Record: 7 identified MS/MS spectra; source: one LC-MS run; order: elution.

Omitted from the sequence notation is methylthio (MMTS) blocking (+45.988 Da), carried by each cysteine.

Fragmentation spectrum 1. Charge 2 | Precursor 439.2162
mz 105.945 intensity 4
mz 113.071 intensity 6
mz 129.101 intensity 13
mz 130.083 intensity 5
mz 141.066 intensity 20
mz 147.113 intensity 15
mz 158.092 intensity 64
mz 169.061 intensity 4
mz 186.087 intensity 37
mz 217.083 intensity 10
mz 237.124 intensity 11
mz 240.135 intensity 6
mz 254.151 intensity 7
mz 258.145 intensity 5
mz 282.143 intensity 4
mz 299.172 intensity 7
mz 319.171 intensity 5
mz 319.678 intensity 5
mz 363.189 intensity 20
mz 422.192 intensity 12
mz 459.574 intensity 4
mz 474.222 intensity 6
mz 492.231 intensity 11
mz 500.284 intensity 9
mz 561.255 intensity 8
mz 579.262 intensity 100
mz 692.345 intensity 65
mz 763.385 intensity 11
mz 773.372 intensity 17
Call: NAISESEK
Posterior probability: 0.99
Modified residues: none
From protein: Vitellogenin-like (AOXY_G13922, A0AAD8G1Q3)
Residues the ladder does not order: S6-E7
Marked peaks: 129.10 (y_1-H2O); 147.11 (y_1); 158.09 (a_2); 169.06 (b_2-NH3); 186.09 (b_2); 217.08 (internal-SE); 258.15 (y_2-H2O); 282.14 (b_3-NH3); 299.17 (b_3); 363.19 (y_3); 474.22 (y_4-H2O); 492.23 (y_4); 561.26 (y_5-H2O); 579.26 (y_5); 692.35 (y_6); 763.39 (y_7)

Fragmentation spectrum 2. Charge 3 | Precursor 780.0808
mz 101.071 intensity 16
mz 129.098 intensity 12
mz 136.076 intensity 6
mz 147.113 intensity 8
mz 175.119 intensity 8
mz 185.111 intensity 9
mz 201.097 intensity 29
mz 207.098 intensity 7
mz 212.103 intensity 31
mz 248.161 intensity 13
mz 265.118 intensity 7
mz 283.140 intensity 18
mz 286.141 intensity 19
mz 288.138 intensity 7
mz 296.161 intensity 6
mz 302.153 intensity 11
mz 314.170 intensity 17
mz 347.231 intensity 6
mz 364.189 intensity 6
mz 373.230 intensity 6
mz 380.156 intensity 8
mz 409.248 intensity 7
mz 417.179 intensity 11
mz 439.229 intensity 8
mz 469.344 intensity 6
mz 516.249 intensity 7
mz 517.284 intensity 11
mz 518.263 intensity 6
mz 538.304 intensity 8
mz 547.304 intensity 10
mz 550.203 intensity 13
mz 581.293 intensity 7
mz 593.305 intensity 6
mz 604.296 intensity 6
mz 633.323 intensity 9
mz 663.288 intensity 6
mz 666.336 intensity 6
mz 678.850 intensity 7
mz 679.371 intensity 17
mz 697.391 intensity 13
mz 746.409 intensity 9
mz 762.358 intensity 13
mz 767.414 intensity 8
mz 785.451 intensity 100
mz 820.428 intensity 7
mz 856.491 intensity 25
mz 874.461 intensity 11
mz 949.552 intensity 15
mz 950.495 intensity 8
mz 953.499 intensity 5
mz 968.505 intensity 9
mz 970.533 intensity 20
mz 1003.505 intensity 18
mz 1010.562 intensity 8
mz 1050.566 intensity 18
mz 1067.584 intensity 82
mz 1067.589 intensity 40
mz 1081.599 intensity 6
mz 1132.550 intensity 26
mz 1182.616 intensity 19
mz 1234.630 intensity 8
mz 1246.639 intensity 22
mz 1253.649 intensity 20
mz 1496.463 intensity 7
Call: EALLGNVSTTVADPNAPNVQVTK
Posterior probability: 0.99
Modified residues: none
Residues the ladder does not order: E1-L3, L4-V7, S8-V11, P17-Q20
Marked peaks: 101.07 (imm Q); 147.11 (y_1); 212.10 (internal-PN); 248.16 (y_2); 283.14 (internal-PNA); 286.14 (internal-VAD); 296.16 (b_3-H2O); 314.17 (b_3); 347.23 (y_3); 409.25 (b_4-H2O); 439.23 (internal-PNVQ); 581.29 (b_6-NH3); 593.31 (internal-PNAPNV); 697.39 (b_7); 785.45 (y_7); 856.49 (y_8); 953.50 (y_9-NH3); 968.51 (b_10-H2O); 970.53 (y_9); 1050.57 (y_10-NH3); 1067.58 (y_10); 1182.62 (y_11); 1253.65 (y_12)

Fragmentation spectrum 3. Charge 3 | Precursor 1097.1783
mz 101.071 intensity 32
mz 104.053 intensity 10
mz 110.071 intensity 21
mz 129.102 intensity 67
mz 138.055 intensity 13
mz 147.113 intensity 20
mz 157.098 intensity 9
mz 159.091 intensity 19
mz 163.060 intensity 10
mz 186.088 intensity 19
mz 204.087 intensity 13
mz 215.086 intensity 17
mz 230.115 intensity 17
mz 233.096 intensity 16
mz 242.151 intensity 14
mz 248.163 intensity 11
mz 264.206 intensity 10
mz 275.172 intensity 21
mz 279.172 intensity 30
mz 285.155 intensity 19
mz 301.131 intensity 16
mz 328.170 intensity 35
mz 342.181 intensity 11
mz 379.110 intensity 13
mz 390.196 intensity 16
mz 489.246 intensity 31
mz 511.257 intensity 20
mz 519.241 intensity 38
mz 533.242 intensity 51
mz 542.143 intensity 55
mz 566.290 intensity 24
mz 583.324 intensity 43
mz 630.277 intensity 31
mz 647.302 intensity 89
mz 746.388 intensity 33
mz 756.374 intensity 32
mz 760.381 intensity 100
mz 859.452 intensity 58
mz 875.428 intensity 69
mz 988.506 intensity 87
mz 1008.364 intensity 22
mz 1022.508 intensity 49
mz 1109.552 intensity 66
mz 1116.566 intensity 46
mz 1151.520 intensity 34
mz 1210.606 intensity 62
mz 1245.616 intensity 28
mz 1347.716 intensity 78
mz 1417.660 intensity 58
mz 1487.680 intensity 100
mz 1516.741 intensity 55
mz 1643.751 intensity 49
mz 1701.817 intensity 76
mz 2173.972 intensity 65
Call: KTQNVYELQEDGVQGICQTSYVIQEDQK
Posterior probability: 0.90
Modified residues: only the fixed ones
From protein: Vitellogenin-like (AOXY_G13922, A0AAD8G1Q3)
Residues the ladder does not order: K1-Q18
Marked peaks: 101.07 (imm Q); 129.10 (y_1-H2O); 147.11 (y_1); 275.17 (y_2); 285.16 (internal-GVQ); 342.18 (internal-QNV); 379.11 (internal-CQT); 390.20 (y_3); 519.24 (y_4); 630.28 (y_5-NH3); 647.30 (y_5); 760.38 (y_6); 859.45 (y_7); 1022.51 (y_8); 1109.55 (y_9); 1210.61 (y_10)

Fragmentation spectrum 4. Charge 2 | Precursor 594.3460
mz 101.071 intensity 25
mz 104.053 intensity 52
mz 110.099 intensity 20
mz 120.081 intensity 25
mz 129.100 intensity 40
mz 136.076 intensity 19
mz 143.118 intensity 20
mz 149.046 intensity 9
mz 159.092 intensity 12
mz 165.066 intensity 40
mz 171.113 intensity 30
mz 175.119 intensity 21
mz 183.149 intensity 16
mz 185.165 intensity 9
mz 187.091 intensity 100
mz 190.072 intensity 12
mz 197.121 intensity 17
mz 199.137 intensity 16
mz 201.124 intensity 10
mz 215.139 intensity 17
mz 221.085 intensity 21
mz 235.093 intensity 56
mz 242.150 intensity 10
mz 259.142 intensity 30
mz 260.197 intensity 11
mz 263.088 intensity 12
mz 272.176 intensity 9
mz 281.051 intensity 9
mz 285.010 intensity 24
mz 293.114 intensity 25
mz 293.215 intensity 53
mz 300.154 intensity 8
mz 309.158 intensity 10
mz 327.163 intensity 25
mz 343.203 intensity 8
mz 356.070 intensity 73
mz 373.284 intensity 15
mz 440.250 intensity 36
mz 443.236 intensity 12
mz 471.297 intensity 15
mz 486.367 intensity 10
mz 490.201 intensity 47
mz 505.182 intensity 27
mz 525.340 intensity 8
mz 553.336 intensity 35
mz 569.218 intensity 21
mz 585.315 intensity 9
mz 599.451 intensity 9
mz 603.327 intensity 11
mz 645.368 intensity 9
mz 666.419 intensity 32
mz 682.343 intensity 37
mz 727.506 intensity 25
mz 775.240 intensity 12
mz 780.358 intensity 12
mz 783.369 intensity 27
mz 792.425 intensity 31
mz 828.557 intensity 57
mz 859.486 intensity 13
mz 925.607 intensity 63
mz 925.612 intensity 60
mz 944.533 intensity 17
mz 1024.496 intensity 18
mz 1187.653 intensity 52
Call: MMPTQIILLK
Posterior probability: 0.99
Modified residues: none
Residues the ladder does not order: L9-K10
Marked peaks: 101.07 (imm Q); 104.05 (imm M); 235.09 (a_2); 260.20 (y_2); 263.09 (b_2); 373.28 (y_3); 486.37 (y_4); 599.45 (y_5); 727.51 (y_6); 828.56 (y_7); 925.61 (y_8)

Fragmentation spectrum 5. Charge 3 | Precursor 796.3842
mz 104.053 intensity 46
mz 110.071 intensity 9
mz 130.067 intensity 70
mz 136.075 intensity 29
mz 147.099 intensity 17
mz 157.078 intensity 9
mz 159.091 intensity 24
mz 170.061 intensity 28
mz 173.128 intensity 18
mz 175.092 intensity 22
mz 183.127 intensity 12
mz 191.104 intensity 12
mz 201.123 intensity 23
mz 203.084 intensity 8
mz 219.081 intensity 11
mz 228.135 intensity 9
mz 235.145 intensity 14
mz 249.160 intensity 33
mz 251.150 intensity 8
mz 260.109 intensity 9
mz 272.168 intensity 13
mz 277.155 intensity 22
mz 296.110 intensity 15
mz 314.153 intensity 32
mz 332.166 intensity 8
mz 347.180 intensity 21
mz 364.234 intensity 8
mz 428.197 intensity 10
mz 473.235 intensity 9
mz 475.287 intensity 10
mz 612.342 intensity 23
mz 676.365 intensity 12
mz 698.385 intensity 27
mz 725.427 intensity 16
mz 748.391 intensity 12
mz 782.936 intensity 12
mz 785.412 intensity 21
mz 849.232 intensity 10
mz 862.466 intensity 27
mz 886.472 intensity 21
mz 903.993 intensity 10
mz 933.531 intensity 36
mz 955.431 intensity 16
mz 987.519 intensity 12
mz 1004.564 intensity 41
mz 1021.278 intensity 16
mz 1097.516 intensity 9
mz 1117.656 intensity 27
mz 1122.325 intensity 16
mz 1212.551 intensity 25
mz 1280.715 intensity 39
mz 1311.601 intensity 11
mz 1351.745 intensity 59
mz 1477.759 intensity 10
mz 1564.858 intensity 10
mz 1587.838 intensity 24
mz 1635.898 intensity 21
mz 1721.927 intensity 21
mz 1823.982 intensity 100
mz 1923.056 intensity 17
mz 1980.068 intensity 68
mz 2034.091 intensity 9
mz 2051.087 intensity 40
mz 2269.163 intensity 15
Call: IHLVLDDCWATSTTSPLSEPR
Posterior probability: 0.90
Modified residues: only the fixed ones
From protein: Zona pellucida sperm-binding protein 4 (ZP4, A0AAD8G097)
Residues the ladder does not order: I1-H2, V4-C8, W9-A10, T11-S12, P16-E19, P20-R21
Marked peaks: 110.07 (imm H); 159.09 (imm W); 251.15 (b_2); 272.17 (y_2); 364.23 (b_3); 698.39 (y_6); 785.41 (y_7); 886.47 (y_8); 955.43 (b_8); 987.52 (y_9); 1212.55 (b_10)

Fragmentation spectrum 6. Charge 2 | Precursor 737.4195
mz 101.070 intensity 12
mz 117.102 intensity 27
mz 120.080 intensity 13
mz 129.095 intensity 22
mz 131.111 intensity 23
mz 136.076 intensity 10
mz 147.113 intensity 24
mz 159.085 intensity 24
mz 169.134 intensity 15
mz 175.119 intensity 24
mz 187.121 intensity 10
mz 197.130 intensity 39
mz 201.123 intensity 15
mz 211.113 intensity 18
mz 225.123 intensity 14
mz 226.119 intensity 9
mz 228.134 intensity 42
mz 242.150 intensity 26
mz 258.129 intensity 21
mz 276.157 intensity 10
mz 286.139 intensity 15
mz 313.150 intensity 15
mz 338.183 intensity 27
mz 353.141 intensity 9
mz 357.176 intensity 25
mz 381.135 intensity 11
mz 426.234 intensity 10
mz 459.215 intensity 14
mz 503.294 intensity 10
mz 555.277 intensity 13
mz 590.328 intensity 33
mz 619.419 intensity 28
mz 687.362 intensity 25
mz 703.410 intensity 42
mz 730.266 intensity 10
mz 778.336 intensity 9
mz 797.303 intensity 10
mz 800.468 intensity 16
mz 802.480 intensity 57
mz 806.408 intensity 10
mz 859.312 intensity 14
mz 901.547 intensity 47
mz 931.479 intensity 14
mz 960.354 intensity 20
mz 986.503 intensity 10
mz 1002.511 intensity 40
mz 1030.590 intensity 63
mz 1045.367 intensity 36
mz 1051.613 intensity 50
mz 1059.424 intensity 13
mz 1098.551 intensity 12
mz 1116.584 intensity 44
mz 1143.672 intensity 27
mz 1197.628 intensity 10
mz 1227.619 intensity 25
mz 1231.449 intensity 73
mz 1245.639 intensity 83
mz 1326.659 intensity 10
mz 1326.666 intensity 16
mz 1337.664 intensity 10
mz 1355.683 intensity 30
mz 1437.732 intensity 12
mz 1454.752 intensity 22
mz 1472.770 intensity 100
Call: SAATLEVVLSSIQR
Posterior probability: 0.99
Modified residues: none
From protein: Zona pellucida AX (ZPAX, A0A1S6PDB2)
Residues the ladder does not order: S1-T4, S11-Q13
Marked peaks: 101.07 (imm Q); 175.12 (y_1); 313.15 (b_4-H2O); 426.23 (b_5-H2O); 503.29 (y_4); 555.28 (b_6-H2O); 590.33 (y_5); 703.41 (y_6); 802.48 (y_7); 901.55 (y_8); 1030.59 (y_9); 1143.67 (y_10)

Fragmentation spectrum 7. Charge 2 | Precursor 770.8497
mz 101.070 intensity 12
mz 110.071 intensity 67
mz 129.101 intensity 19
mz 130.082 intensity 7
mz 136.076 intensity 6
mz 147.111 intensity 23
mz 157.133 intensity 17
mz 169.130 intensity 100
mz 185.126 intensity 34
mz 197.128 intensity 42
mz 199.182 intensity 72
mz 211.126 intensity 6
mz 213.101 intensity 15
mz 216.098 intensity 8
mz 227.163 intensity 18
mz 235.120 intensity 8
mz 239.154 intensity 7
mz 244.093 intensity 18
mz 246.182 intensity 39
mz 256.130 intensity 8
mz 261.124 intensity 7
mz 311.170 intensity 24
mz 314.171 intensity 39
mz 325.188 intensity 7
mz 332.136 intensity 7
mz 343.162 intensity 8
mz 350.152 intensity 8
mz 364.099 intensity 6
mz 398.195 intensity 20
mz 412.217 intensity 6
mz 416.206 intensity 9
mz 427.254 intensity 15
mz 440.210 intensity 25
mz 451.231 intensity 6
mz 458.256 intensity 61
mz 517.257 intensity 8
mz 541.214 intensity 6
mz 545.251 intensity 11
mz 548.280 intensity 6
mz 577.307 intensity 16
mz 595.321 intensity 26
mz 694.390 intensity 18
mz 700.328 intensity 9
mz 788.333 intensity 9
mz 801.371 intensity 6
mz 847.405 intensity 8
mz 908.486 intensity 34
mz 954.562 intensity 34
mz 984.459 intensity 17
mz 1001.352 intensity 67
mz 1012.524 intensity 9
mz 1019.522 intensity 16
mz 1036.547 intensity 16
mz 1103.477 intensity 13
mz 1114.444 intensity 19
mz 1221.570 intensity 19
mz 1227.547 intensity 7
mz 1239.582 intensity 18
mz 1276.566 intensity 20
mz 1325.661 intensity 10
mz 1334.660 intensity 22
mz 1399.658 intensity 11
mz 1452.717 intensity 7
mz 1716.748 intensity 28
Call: ALEILPDCVCSSAK
Posterior probability: 0.90
Modified residues: only the fixed ones
From protein: T-complex protein 1 subunit theta (CCT8, A0AAD8G4Y2)
Residues the ladder does not order: A1-L2, P6-V9, C10-A13
Marked peaks: 129.10 (y_1-H2O); 147.11 (y_1); 157.13 (a_2); 185.13 (b_2); 314.17 (b_3); 427.25 (b_4); 541.21 (y_5); 1001.35 (y_9); 1114.44 (y_10); 1227.55 (y_11)

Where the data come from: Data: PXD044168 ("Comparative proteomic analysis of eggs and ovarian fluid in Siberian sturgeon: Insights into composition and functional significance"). Sample organism: Acipenser baerii. The digesting enzyme was trypsin. Instrument of acquisition: Orbitrap Exploris 480.